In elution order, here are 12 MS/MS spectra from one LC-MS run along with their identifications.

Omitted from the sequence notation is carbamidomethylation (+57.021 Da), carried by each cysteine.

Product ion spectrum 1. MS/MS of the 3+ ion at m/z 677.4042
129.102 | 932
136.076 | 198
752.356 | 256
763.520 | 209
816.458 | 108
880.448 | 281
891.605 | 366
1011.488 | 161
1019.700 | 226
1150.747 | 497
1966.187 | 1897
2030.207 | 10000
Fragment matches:
  752.356 y6
  763.520 b7
  880.448 y7
  891.605 b8
  1011.488 y8
  1019.700 b9
  1150.747 b10
ID: ALIRVPLKKMKSIRETM[Oxidation] - 90%
Explained intensity: 13%; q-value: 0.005; Protein match: Gastricsin (Pgc, Q9D7R7); Neutral mass: 2029.191 Da

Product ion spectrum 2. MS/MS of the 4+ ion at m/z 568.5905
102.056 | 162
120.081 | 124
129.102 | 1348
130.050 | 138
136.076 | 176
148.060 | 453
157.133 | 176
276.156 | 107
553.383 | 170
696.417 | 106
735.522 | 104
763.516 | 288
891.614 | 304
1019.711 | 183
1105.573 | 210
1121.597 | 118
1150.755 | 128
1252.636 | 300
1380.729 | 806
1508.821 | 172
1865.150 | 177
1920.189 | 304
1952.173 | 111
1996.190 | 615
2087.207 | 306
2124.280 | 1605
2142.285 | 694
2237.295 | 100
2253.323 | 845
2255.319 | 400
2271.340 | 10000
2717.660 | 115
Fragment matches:
  102.056 imm. E
  130.050 y1-18
  148.060 y1
  157.133 a2
  276.156 y2
  553.383 b5
  696.417 y17^3+
  735.522 a7
  763.516 b7
  891.614 b8
  1019.711 b9
  1121.597 y9
  1150.755 b10
  1252.636 y10
  1380.729 y11
  1508.821 y12
  1865.150 b16
  1996.190 b17
  2087.207 y17
  2124.280 b18
  2271.340 precursor
ID: ALIRVPLKKMKSIRETMKE - 99%
Explained intensity: 79%; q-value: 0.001; Protein match: Gastricsin (Pgc, Q9D7R7); Neutral mass: 2270.333 Da

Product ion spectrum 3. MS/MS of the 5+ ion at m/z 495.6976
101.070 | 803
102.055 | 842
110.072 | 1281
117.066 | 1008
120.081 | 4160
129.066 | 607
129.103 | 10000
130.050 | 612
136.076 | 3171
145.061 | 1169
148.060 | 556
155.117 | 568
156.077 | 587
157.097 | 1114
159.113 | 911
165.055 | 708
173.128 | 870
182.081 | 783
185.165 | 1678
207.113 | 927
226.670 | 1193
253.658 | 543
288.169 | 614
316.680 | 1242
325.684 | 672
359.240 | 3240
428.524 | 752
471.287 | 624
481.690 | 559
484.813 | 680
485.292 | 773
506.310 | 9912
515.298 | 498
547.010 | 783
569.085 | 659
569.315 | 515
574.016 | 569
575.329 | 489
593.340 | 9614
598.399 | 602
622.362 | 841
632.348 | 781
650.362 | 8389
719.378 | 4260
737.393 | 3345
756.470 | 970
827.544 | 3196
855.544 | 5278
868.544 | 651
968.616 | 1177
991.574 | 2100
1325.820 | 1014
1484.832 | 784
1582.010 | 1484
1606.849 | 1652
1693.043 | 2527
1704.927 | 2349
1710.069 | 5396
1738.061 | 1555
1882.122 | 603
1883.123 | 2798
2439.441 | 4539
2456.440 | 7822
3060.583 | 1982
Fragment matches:
  101.070 imm. Q
  117.066 int(SG-28)
  120.081 imm. F
  129.066 int(GA)
  129.103 int(GV-28)
  145.061 int(SG)
  157.097 int(GV)
  253.658 y4^2+
  288.169 y5-18^2+
  316.680 y6-18^2+
  325.684 y6^2+
  359.240 y3
  484.813 b9^2+
  506.310 y4
  575.329 y12^2+
  593.340 y5
  598.399 b5
  632.348 y6-18
  650.362 y6
  719.378 y7-18
  737.393 y7
  756.470 b7
  827.544 a8
  855.544 b8
  968.616 b9
  1325.820 b12
  1710.069 a17
  1738.061 b17
  1882.122 b19
ID: KRLVTTGVLKQTKGVGASGSFRLA - 90%
Explained intensity: 62%; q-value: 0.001; Neutral mass: 2473.452 Da

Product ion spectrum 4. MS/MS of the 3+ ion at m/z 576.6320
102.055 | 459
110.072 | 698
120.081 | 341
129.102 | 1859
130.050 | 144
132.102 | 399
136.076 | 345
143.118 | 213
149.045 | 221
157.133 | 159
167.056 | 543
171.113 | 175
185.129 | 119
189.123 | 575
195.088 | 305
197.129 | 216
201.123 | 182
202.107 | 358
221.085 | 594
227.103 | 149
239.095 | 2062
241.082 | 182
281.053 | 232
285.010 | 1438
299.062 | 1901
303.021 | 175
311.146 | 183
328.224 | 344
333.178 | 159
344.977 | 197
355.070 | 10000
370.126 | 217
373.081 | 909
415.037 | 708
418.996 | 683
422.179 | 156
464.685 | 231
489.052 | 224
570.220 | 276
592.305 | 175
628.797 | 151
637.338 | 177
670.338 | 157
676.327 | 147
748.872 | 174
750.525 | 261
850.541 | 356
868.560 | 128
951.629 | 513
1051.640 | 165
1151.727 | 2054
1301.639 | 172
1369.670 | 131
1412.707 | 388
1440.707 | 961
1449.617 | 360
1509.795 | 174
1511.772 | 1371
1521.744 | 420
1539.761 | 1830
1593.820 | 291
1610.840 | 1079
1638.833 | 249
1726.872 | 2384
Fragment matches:
  102.055 imm. E
  110.072 imm. H
  171.113 y2-18
  189.123 y2
  464.685 b8^2+
  570.220 b5
  628.797 b11^2+
  676.327 b12-18^2+
  1369.670 b12
  1412.707 a13
  1440.707 b13
  1511.772 a14
  1521.744 b14-18
  1539.761 b14
  1610.840 a15
  1638.833 b15
ID: THSEDDKDLSKIAVVA - 90%
Explained intensity: 21%; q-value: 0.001; Protein match: Amphiregulin (Areg, P31955); Neutral mass: 1726.874 Da

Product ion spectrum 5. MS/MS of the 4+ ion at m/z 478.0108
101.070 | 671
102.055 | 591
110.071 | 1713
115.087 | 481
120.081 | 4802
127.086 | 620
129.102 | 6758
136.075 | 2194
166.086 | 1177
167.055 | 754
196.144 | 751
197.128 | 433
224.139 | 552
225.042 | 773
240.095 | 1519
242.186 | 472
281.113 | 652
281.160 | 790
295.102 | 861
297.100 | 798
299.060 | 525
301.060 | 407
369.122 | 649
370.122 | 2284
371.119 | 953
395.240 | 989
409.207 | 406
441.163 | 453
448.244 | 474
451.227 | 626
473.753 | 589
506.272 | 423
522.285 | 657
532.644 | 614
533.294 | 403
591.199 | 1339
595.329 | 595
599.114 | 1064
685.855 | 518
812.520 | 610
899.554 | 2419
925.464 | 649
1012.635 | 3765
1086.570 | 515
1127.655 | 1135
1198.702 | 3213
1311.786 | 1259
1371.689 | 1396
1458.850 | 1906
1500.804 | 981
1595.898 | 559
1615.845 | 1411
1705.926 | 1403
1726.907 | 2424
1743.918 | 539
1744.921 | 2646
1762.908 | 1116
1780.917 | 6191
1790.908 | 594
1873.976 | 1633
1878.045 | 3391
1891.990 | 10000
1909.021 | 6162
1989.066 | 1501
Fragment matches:
  101.070 imm. Q
  102.055 imm. E
  120.081 imm. F
  166.086 y1
  281.113 y2
  409.207 y3
  473.753 precursor-17^4+
  522.285 y4
  685.855 b12-17^2+
  1086.570 b9-17
  1500.804 b13
  1726.907 b15-17
  1743.918 b15
  1762.908 y15-18
  1780.917 y15
  1909.021 precursor
ID: KSIRETMKEQGVLKDF - 90%
Explained intensity: 28%; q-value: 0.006; Protein match: Gastricsin (Pgc, Q9D7R7); Neutral mass: 1908.014 Da

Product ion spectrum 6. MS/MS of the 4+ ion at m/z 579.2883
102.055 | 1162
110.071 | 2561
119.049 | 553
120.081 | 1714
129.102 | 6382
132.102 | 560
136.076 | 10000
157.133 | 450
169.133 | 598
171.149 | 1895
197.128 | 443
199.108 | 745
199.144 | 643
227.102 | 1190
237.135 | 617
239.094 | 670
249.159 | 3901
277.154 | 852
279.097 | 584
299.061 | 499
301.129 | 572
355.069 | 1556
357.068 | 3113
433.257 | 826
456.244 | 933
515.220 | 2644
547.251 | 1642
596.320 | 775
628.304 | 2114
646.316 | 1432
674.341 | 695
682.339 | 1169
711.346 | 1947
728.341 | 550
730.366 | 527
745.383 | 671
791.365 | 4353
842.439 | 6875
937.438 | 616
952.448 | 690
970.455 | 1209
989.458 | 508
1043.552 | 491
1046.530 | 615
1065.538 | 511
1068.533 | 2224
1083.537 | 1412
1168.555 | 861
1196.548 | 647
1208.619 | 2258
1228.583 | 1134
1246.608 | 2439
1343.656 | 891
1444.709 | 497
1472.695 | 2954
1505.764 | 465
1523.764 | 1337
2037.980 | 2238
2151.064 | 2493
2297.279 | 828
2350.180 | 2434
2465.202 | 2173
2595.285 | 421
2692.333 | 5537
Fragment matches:
  102.055 imm. E
  110.071 imm. H
  132.102 y1
  136.076 imm. Y
  169.133 int(PV-28)
  171.149 int(VV-28)
  197.128 int(PV)
  199.108 int(PT)
  199.144 int(VV)
  227.102 int(EP)
  237.135 int(VH)
  249.159 a2
  277.154 b2
  279.097 int(YD)
  301.129 int(HY)
  433.257 int(PVVH)
  456.244 int(PTKE)
  515.220 int(VHYD)
  547.251 y4
  596.320 int(PVVHY)
  628.304 y5-18
  646.316 y5
  682.339 int(PTKEPE)
  711.346 int(PVVHYD)
  728.341 b19^3+
  745.383 y6
  791.365 b7
  842.439 y7
  989.458 b9
  1068.533 y9
  1228.583 b11-18
  1246.608 b11
  1343.656 b12
  1444.709 a13
  1472.695 b13
  1505.764 y13-18
  1523.764 y13
  2037.980 y18
  2151.064 y19
ID: YLERGGDPTKEPEPVVHYDI - 99%
Explained intensity: 65%; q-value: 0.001; Protein match: NADH dehydrogenase [ubiquinone] 1 beta subcomplex subunit 8, mitochondrial (Ndufb8, Q9D6J5); Neutral mass: 2313.124 Da

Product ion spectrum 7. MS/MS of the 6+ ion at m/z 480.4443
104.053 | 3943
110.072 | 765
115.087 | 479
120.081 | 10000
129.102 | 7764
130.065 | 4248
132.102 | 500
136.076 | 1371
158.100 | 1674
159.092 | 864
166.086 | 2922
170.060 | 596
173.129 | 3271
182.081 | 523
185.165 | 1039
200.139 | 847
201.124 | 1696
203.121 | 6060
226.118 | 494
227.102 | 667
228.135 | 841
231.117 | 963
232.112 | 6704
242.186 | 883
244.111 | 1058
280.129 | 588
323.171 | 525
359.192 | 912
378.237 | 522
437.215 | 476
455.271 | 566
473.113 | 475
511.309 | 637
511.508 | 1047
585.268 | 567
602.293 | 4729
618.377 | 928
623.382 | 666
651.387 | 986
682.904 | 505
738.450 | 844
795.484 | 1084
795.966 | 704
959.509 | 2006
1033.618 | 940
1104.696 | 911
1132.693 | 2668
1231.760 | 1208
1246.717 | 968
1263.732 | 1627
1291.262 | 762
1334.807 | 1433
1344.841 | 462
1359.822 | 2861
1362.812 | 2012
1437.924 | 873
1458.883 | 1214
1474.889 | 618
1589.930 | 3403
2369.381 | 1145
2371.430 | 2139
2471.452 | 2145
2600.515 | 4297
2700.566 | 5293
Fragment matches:
  104.053 imm. M
  110.072 imm. H
  120.081 imm. F
  159.092 imm. W
  166.086 y1
  203.121 a2
  228.135 b4-17^2+
  231.117 b2
  455.271 b4-17
  738.450 b13^2+
  795.484 b14^2+
  1246.717 b11-17
  1263.732 b11
  1334.807 a12
  1362.812 b12
  1458.883 b13-17
  1589.930 b14
ID: MVLKAKGIRHEVININLKNKPEWF - 90%
Explained intensity: 34%; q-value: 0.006; Protein match: Glutathione S-transferase omega-1 (Gsto1, O09131); Neutral mass: 2876.622 Da

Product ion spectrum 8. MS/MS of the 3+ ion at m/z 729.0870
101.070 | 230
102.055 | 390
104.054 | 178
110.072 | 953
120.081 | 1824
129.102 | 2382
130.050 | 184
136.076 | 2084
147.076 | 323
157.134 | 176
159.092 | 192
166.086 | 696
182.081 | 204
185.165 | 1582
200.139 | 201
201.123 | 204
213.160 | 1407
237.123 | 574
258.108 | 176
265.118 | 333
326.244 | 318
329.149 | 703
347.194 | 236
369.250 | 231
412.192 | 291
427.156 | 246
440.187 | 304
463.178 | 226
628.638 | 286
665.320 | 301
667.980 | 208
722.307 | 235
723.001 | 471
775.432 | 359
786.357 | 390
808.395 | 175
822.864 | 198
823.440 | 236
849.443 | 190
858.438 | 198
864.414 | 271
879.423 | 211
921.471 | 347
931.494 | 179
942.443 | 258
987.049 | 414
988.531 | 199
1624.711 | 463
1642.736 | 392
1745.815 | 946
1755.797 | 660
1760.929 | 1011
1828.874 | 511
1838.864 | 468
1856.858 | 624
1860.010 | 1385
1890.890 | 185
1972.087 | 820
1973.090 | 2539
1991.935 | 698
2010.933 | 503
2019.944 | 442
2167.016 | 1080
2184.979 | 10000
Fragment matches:
  102.055 imm. E
  120.081 imm. F
  130.050 y1-18
  185.165 a2
  213.160 b2
  326.244 b3
  347.194 y3
  775.432 y7
  987.049 y18^2+
  1760.929 y16
  1860.010 y17
  1973.090 y18
ID: VIIVDSGKIEVEKPFAIAKE - 90%
Explained intensity: 26%; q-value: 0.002; Protein match: Peptidyl-prolyl cis-trans isomerase B (Ppib, P24369); Neutral mass: 2184.239 Da

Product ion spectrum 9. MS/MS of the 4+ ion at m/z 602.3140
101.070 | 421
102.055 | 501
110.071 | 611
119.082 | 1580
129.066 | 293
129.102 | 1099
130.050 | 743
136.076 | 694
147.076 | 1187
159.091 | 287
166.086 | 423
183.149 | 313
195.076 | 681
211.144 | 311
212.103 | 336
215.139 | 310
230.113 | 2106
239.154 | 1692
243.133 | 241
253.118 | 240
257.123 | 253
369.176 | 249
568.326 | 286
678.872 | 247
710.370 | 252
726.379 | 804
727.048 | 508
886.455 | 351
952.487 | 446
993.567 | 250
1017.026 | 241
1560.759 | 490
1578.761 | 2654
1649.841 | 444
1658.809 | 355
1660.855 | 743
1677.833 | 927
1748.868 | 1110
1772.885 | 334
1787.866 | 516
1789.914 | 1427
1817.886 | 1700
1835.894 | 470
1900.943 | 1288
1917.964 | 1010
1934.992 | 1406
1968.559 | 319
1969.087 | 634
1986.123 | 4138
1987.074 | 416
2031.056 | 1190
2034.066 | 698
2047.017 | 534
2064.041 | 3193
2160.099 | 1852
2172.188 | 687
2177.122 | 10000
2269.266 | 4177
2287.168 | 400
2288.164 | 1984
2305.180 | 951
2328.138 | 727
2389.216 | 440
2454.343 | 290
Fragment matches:
  101.070 imm. Q
  102.055 imm. E
  129.066 y1-18
  130.050 y1-17
  147.076 y1
  159.091 imm. W
  212.103 b2-18
  215.139 int(IE-28)
  230.113 b2
  243.133 int(IE)
  257.123 y2-18
  726.379 y18^3+
  1917.964 y16-17
  1934.992 y16
  2047.017 y17-17
  2064.041 y17
  2160.099 y18-17
  2177.122 y18
  2287.168 y19-18
  2288.164 y19-17
  2305.180 y19
ID: TQIEWFRAGSALNRMKELQQ - 90%
Explained intensity: 44%; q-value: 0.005; Protein match: Aconitate hydratase, mitochondrial (Aco2, Q99KI0); Neutral mass: 2405.227 Da

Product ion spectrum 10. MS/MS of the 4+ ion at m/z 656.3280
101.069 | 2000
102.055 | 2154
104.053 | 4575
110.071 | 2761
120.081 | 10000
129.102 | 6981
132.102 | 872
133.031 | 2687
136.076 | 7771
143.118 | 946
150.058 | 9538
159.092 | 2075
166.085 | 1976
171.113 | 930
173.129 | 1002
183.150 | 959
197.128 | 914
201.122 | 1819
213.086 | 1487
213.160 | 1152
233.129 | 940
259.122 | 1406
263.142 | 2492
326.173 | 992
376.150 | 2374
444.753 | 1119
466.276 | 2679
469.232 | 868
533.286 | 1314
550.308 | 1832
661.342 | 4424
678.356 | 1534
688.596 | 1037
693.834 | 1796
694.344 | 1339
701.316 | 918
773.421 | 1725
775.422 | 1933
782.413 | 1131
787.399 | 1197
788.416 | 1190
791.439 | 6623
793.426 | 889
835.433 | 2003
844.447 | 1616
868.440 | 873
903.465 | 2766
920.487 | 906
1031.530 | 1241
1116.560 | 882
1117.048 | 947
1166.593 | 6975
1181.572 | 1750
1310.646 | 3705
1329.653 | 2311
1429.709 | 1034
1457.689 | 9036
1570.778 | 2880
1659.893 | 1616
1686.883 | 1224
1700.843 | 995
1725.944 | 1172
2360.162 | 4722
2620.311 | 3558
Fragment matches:
  101.069 imm. Q
  102.055 imm. E
  104.053 imm. M
  110.071 imm. H
  136.076 imm. Y
  150.058 y1
  173.129 int(SL-28)
  201.122 int(SL)
  213.086 int(PD)
  263.142 y2
  326.173 int(LPD)
  376.150 int(PYD)
  444.753 b8^2+
  466.276 b4
  533.286 int(PHINA)
  661.342 b6-17
  678.356 b6
  693.834 b12^2+
  701.316 int(PDLPYD)
  773.421 b7-18
  787.399 b21^3+
  791.439 b7
  1116.560 b20^2+
  1166.593 b10
  1329.653 b11
  1429.709 a13
  1457.689 b13
  1570.778 b14
  2360.162 b21
ID: KHSLPDLPYDYGALEPHINAQIM - 99%
Explained intensity: 58%; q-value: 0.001; Protein match: Superoxide dismutase [Mn], mitochondrial (Sod2, P09671); Neutral mass: 2621.283 Da

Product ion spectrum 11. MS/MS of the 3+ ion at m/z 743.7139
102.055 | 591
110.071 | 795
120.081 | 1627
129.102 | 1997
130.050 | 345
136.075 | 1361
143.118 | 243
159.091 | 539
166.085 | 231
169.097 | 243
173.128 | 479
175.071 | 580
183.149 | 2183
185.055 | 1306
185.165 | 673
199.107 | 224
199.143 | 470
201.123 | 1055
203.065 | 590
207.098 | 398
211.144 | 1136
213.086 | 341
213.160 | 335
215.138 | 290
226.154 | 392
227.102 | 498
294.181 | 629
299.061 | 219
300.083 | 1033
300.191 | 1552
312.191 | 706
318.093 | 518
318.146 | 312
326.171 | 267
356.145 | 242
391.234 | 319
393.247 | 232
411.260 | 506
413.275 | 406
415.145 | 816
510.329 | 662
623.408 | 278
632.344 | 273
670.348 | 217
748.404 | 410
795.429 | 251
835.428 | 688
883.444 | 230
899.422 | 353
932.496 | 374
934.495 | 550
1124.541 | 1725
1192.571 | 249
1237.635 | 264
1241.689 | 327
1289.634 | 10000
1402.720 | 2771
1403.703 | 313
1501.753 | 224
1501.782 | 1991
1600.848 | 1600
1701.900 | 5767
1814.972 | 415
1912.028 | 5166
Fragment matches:
  102.055 imm. E
  120.081 imm. F
  166.085 y1
  173.128 int(TV-28)
  175.071 a2
  183.149 int(PI-28)
  185.055 b2-18
  185.165 int(VL-28)
  199.107 int(PE-28)
  199.143 int(VV)
  201.123 int(TV)
  203.065 b2
  211.144 int(PI)
  213.086 int(DP)
  213.160 int(VL)
  215.138 int(IT)
  226.154 int(PK)
  227.102 int(PE)
  294.181 y2
  300.083 b3-18
  300.191 int(TVV)
  312.191 int(PIT)
  318.093 b3
  326.171 int(DPI)
  356.145 int(PEE)
  391.234 y3
  411.260 int(PITV)
  413.275 int(ITVV)
  415.145 b4
  510.329 int(PITVV)
  623.408 int(PITVVL)
  748.404 y6
  835.428 y7
  934.495 y8
  1192.571 y10
  1289.634 y11
  1402.720 y12
  1501.782 y13
  1600.848 y14
  1701.900 y15
  1814.972 y16
  1912.028 y17
ID: DSDPITVVLPEEVSKDNPKF - 99%
Explained intensity: 82%; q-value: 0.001; Protein match: Clusterin (Clu, Q06890); Neutral mass: 2228.120 Da

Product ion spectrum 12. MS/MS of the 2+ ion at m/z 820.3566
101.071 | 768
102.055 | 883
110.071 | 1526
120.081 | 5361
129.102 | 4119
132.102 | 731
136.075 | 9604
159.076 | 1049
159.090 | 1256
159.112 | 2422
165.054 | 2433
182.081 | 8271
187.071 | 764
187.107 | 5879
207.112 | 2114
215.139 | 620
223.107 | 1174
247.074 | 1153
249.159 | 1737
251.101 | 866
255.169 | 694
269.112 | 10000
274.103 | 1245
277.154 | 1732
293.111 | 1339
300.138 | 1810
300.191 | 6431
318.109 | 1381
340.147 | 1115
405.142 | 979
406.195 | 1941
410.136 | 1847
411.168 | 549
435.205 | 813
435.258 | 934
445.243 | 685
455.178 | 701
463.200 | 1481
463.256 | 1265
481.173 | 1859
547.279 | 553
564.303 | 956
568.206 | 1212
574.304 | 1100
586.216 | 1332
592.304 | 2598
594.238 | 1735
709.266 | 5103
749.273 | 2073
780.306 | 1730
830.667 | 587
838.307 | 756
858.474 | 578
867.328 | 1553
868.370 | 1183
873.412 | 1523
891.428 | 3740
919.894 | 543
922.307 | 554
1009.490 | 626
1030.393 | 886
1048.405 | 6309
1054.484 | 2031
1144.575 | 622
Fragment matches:
  102.055 imm. E
  136.075 imm. Y
  159.076 int(AS)
  159.112 a2
  182.081 y1
  187.071 int(DA)
  187.107 b2
  247.074 int(MD)
  249.159 int(LY-28)
  251.101 y2-18
  269.112 y2
  274.103 int(DAS)
  277.154 int(LY)
  293.111 int(YE)
  300.138 int(PMA)
  300.191 b3
  318.109 int(MDA)
  340.147 y3
  405.142 int(MDAS)
  406.195 int(LYE)
  410.136 int(YMD)
  435.258 a4
  445.243 b4-18
  455.178 y4
  463.200 int(PMAY)
  463.256 b4
  481.173 int(AYMD)
  564.303 a5
  568.206 y5-18
  586.216 y5
  592.304 b5
  594.238 int(PMAYM)
  709.266 int(PMAYMD)
  749.273 y6
  873.412 b8-18
  891.428 b8
  1030.393 y9-18
  1048.405 y9
  1054.484 b9
ID: SVLYEPMAYMDASY - 99%
Explained intensity: 75%; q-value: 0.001; Protein match: Gastricsin (Pgc, Q9D7R7); Neutral mass: 1638.699 Da

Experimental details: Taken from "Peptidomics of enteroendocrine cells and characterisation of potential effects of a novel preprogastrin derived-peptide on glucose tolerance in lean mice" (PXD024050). The sample was taken from Mus musculus. No protease was added before measurement. Which instrument? Q Exactive.